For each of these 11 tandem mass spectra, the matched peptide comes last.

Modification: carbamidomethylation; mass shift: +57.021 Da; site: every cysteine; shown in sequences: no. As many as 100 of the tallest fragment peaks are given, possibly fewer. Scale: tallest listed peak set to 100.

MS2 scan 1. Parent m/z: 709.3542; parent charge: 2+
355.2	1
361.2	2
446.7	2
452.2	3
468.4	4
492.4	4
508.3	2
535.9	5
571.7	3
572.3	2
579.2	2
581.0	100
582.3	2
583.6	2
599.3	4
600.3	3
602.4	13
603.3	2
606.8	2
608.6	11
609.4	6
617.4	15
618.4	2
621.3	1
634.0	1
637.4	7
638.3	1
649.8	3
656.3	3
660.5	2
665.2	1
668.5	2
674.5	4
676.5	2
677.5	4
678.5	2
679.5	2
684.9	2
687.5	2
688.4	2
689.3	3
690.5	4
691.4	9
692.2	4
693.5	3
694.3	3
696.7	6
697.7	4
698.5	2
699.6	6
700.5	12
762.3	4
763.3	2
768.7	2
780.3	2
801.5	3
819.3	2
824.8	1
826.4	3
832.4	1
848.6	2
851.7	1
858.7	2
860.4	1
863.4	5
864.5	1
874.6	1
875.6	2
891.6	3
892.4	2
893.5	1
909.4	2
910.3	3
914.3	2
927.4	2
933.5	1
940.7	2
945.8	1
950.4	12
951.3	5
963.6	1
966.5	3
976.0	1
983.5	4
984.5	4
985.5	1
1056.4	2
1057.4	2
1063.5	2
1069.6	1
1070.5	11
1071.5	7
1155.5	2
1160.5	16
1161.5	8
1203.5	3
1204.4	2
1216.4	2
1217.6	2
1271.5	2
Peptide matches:
1) SGLPISTYFSAM[Oxidation]K (near certain)
Mass error: -1.4 ppm; Cleavages seen: 7 of 12; Taxon: Ceratopteris richardii
Annotation: 581.0 y10++, 1160.5 y10, 950.4 y8, 700.5 precursor-H2O++, 1161.5 y10 M+1, 637.4 y11++, 863.4 y7, 951.3 y8 M+1, 599.3 y5, 468.4 b5, 762.3 y6, 656.3 b7, 966.5 b9, 452.2 y4, 582.3 y5-NH3, 763.3 y6 M+1, 864.5 y7 M+1

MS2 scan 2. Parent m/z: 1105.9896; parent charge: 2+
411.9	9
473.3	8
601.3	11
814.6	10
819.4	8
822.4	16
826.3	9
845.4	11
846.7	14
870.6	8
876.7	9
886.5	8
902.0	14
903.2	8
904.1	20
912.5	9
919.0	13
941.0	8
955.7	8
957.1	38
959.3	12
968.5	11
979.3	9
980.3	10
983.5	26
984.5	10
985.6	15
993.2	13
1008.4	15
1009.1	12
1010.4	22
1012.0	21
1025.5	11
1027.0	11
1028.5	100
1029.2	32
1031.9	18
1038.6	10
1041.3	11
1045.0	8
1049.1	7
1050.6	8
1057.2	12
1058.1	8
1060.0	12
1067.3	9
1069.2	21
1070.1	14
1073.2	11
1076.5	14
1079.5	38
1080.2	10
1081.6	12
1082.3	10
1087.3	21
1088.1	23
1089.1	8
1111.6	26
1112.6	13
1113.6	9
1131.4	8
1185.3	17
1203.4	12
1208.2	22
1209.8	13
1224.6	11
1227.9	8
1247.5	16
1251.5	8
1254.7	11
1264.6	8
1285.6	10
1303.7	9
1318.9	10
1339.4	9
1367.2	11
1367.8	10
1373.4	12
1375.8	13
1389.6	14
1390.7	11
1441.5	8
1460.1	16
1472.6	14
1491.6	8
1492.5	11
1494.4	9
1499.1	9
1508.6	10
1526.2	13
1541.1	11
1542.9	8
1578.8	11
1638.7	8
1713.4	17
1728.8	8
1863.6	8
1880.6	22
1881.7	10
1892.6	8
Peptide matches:
1) LGDAM[Oxidation]VTWIEAWTEM[Oxidation]NPTN (very likely)
Mass error: -0.6 ppm; Cleavages seen: 4 of 18; Taxon: Ceratopteris richardii
Annotation: 1079.5 y9, 1880.6 b16, 822.4 y7, 1008.4 y8, 1389.6 b12, 1472.6 b13-H2O, 1203.4 b11, 1390.7 b12 M+1, 1881.7 b16 M+1

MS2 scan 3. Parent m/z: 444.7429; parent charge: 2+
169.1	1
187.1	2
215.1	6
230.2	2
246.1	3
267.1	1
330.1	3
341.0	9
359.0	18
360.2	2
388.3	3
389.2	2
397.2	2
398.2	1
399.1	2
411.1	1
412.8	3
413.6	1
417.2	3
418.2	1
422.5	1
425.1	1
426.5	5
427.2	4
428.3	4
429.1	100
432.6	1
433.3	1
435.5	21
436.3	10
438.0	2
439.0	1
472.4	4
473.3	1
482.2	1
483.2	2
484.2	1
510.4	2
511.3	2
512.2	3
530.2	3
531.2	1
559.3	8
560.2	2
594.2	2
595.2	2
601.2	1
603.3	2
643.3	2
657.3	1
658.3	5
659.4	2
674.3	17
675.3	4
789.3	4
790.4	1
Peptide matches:
1) VDDSILAR (near certain)
Mass error: +0.0 ppm; Cleavages seen: 6 of 7; Taxon: Ceratopteris richardii
Annotation: 435.5 precursor-H2O++, 359.0 y3, 674.3 y6, 559.3 y5, 215.1 b2, 472.4 y4, 675.3 y6 M+1, 789.3 y7, 512.2 b5-H2O, 530.2 b5, 330.1 b3, 246.1 y2, 417.2 b4, 187.1 a2, 643.3 b6, 360.2 y3 M+1, 560.2 y5 M+1, 790.4 y7 M+1, 531.2 b5 M+1, 473.3 y4 M+1

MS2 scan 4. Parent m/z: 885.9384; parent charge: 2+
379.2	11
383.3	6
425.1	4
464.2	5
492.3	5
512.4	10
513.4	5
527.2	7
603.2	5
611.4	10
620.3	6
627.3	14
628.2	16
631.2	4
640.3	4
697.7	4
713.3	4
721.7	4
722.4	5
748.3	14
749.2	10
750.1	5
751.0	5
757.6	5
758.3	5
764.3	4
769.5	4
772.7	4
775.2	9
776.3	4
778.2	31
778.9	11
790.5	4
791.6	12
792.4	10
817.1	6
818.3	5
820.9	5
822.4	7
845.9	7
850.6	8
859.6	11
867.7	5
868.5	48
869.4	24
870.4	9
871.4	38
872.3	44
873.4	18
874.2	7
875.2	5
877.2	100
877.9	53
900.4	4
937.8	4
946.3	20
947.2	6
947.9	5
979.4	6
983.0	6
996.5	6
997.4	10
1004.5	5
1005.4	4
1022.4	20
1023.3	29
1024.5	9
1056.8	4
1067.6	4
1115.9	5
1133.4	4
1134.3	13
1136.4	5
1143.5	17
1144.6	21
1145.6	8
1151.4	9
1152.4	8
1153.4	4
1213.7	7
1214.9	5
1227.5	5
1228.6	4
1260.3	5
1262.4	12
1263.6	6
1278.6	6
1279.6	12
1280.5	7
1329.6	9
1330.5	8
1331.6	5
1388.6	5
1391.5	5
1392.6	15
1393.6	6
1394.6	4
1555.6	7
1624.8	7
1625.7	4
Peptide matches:
1) QEALWFQGGNLHQSR (near certain)
Mass error: +1.4 ppm; Cleavages seen: 6 of 14; Taxon: Ceratopteris richardii
Annotation: 877.2 precursor-H2O++, 877.9 precursor-NH3++, 868.5 y8, 869.4 y8 M+1, 1143.5 y10, 628.2 b5, 748.3 y13-H2O++, 611.4 b5-NH3, 775.2 b6, 1329.6 y11, 1330.5 y11 M+1, 1624.8 y14-H2O, 527.2 y4, 996.5 y9, 979.4 y9-NH3, 1227.5 b11-NH3, 758.3 b6-NH3, 776.3 b6 M+1, 1228.6 b11-NH3 M+1, 640.3 y5, 425.1 b4-NH3

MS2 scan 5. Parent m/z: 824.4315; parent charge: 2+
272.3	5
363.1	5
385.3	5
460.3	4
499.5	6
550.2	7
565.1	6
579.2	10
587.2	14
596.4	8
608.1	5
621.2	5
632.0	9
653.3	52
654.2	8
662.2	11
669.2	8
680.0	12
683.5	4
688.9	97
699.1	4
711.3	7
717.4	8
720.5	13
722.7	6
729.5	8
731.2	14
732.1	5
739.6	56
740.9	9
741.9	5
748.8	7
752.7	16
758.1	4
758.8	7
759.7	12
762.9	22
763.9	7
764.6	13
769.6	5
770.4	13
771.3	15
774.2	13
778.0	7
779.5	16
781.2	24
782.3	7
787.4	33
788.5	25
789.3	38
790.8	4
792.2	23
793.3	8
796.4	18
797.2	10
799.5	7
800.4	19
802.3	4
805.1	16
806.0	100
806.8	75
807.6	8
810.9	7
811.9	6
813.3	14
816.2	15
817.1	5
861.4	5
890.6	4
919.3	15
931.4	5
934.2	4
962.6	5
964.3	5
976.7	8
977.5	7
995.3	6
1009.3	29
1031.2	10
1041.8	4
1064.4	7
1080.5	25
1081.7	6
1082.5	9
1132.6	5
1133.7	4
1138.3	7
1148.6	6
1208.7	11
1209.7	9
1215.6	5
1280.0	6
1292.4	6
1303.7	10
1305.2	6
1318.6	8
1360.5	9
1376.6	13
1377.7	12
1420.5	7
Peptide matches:
1) VATPAQAQEVHNNLR (near certain)
Mass error: -0.3 ppm; Cleavages seen: 8 of 14; Taxon: Ceratopteris richardii
Annotation: 688.9 y12++, 739.6 y13++, 653.3 y5, 1009.3 y8, 1080.5 y9, 1376.6 y12, 1377.7 y12 M+1, 1208.7 y10, 1360.5 b13, 1209.7 y10 M+1, 654.2 y5 M+1, 977.5 b10-H2O, 550.2 b6-H2O, 995.3 b10, 621.2 b7-H2O, 272.3 b3, 1132.6 b11, 1133.7 b11 M+1

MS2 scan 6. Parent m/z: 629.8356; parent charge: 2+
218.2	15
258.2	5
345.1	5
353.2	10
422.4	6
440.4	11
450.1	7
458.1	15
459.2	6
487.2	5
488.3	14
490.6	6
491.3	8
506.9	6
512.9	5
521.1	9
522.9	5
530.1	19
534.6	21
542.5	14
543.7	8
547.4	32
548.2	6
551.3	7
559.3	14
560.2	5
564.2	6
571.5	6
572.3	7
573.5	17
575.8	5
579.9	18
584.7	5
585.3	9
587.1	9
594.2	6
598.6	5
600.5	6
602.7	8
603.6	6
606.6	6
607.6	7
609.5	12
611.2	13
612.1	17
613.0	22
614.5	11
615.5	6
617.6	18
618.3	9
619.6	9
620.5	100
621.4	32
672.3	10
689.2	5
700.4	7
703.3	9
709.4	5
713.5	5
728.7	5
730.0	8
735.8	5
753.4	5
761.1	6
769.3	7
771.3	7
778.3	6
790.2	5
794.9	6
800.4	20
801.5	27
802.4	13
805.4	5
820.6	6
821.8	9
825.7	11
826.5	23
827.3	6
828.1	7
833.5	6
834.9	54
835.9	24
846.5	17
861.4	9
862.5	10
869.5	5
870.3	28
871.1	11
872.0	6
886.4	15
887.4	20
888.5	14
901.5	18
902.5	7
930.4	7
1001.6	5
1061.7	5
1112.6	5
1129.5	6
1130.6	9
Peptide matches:
1) LSQEELANINK (near certain)
Mass error: +0.1 ppm; Cleavages seen: 8 of 10; Taxon: Ceratopteris richardii
Annotation: 620.5 precursor-H2O++, 801.5 y7, 530.1 y9++, 573.5 y10++, 458.1 b4, 559.3 y5, 488.3 y4, 802.4 y7 M+1, 672.3 y6, 771.3 b7, 930.4 y8, 700.4 b6, 459.2 b4 M+1, 560.2 y5 M+1, 753.4 b7-H2O, 1112.6 b10

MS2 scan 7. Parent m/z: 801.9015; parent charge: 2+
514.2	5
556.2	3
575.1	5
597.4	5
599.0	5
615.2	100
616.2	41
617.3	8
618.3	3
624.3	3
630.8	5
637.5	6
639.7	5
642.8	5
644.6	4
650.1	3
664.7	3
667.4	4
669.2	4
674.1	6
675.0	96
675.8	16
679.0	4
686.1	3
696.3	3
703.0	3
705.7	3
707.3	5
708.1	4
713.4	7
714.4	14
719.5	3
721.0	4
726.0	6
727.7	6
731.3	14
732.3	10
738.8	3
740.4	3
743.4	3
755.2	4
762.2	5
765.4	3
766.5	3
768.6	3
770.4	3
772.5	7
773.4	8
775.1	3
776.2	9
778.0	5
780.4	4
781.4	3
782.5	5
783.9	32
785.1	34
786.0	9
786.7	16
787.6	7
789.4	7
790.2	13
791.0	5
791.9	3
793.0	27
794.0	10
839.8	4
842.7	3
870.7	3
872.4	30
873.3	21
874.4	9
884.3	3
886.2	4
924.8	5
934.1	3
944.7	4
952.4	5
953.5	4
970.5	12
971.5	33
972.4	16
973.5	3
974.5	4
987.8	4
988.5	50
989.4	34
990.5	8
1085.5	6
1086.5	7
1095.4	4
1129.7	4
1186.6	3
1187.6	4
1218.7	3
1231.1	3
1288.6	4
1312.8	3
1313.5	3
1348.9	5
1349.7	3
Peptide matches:
1) DSLTTNVSGIPLDDR (near certain)
Mass error: -0.8 ppm; Cleavages seen: 4 of 14; Taxon: Ceratopteris richardii
Annotation: 615.2 y5, 988.5 b10, 616.2 y5 M+1, 989.4 b10 M+1, 971.5 y9, 872.4 y8, 793.0 precursor-H2O++, 873.3 y8 M+1, 972.4 y9 M+1, 731.3 b7, 970.5 b10-H2O, 713.4 b7-H2O, 1186.6 y11

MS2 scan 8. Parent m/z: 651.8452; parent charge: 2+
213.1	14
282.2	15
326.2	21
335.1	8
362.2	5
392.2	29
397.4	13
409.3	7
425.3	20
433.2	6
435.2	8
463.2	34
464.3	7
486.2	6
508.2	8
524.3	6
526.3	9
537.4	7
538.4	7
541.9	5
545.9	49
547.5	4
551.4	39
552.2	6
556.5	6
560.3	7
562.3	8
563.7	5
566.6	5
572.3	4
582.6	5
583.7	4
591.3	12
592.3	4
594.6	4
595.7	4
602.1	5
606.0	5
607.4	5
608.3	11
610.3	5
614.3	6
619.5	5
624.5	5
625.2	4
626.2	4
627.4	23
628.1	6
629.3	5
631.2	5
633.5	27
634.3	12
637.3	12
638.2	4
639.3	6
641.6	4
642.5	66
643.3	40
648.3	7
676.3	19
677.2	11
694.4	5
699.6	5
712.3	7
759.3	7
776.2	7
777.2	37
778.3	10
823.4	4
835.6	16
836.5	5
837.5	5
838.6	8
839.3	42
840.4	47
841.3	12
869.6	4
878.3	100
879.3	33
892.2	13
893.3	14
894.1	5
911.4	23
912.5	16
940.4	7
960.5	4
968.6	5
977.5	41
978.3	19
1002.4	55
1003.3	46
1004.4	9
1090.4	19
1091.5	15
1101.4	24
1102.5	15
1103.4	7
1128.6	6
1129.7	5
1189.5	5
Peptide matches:
1) VLLVTEGQAGCR (near certain)
Mass error: -0.2 ppm; Cleavages seen: 10 of 11; Taxon: Ceratopteris richardii
Annotation: 878.3 y8, 642.5 precursor-H2O++, 545.9 y10++, 840.4 b8, 977.5 y9, 777.2 y7, 463.2 y4, 879.3 y8 M+1, 392.2 y3, 911.4 b9, 326.2 b3, 425.3 b4, 1090.4 y10, 978.3 y9 M+1, 912.5 b9 M+1, 1091.5 y10 M+1, 213.1 b2, 637.3 b6-H2O, 841.3 b8 M+1, 591.3 y5, 778.3 y7 M+1, 526.3 b5, 508.2 b5-H2O, 335.1 y2, 712.3 b7, 464.3 y4 M+1, 940.4 a10, 648.3 y6, 759.3 y7-H2O, 1128.6 b11, 631.2 y6-NH3, 1129.7 b11 M+1, 968.6 b10, 694.4 b7-H2O, 592.3 y5 M+1, 823.4 b8-NH3, 638.2 b6-H2O M+1

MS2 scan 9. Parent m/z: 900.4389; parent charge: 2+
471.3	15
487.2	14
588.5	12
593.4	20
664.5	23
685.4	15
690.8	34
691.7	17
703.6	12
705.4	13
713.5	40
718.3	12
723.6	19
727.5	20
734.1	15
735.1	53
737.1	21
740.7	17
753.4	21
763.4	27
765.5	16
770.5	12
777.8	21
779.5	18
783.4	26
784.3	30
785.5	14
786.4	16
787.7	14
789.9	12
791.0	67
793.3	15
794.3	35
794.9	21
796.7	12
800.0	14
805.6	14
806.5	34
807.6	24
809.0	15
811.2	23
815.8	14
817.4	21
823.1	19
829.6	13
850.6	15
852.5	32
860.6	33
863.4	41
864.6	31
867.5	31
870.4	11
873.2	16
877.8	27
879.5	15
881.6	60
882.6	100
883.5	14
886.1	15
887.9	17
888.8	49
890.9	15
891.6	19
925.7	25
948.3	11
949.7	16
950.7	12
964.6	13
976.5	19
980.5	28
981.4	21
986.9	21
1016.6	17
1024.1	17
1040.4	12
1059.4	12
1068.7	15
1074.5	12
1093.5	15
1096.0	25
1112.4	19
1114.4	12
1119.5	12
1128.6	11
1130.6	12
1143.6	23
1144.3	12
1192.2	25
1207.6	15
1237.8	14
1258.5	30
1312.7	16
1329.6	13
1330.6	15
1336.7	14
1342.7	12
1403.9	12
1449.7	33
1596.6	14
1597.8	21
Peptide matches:
1) LVEEADYQSTAELFGK (very likely)
Mass error: +0.4 ppm; Cleavages seen: 12 of 15; Taxon: Ceratopteris richardii
Annotation: 794.3 y14++, 1449.7 b13, 852.5 y8, 1258.5 y11, 980.5 y9, 1143.6 y10, 664.5 y6, 981.4 y9 M+1, 593.4 y5, 891.6 precursor-H2O++, 765.5 y7, 471.3 b4, 1207.6 b11, 1596.6 b14, 1336.7 b12, 1329.6 y12, 1119.5 b10-NH3, 948.3 b8

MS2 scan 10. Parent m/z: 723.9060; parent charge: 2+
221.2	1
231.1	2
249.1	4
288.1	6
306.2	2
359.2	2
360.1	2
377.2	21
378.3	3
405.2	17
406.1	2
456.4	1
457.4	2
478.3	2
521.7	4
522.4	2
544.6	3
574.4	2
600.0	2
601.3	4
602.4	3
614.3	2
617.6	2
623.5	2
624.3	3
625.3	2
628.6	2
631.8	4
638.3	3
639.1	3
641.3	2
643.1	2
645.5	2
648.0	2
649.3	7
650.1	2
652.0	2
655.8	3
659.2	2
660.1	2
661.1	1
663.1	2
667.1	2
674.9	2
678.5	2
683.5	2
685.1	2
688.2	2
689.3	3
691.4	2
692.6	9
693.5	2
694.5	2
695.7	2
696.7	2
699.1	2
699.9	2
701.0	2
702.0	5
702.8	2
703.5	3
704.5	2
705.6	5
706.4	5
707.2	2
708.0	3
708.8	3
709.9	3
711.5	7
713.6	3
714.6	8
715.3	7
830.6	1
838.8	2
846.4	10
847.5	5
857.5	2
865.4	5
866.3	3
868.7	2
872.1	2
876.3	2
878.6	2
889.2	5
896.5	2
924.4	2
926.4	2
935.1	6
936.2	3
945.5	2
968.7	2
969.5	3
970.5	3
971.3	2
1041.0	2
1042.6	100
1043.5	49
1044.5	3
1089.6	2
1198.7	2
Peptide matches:
1) FTGVPVPTGILMSK (near certain)
Mass error: +1.5 ppm; Cleavages seen: 5 of 13; Taxon: Ceratopteris richardii
Annotation: 1042.6 y10, 1043.5 y10 M+1, 377.2 a4, 405.2 b4, 846.4 y8, 714.6 precursor-H2O++, 288.1 b3-H2O, 847.5 y8 M+1, 601.3 b6, 249.1 b2, 969.5 b10, 945.5 y9, 1198.7 y12, 406.1 b4 M+1

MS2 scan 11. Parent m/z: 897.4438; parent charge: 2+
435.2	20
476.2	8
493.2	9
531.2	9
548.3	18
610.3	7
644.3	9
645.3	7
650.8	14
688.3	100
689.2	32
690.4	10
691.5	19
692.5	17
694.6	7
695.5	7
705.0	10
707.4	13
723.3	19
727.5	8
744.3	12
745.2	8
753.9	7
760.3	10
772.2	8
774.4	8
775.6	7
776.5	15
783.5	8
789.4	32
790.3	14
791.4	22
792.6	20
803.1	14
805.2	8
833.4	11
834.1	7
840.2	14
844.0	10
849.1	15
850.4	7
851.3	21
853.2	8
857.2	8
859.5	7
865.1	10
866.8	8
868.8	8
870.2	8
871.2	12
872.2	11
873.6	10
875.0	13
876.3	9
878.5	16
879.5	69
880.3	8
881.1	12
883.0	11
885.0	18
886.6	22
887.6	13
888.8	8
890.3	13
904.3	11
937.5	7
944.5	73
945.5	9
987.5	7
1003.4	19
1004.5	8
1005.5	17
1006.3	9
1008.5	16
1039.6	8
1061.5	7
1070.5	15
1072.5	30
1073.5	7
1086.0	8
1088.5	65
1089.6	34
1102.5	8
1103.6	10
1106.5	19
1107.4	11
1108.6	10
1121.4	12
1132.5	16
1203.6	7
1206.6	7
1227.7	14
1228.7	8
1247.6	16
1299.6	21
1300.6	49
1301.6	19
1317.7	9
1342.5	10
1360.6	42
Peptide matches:
1) [Gln->pyro-Glu]-QVGPPSLEITTPEEGEK (very likely)
Mass error: -0.0 ppm; Cleavages seen: 6 of 16; Taxon: Ceratopteris richardii
Annotation: 688.3 y6, 1088.5 b11-H2O, 1089.6 b11-H2O M+1, 789.4 y7, 689.2 y6 M+1, 791.4 b8, 1003.4 y9, 1106.5 b11, 1005.5 b10, 1132.5 y10, 790.3 y7 M+1, 890.3 y8, 1107.4 b11 M+1, 644.3 b7-H2O, 531.2 b6-H2O, 1006.3 b10 M+1, 1004.5 y9 M+1, 987.5 b10-H2O, 1203.6 b12

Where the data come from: Organism(s): Ceratopteris richardii. Digestion: trypsin. Instrument: Orbitrap Fusion. Fragments were measured at unit resolution, so match them within 0.5 m/z.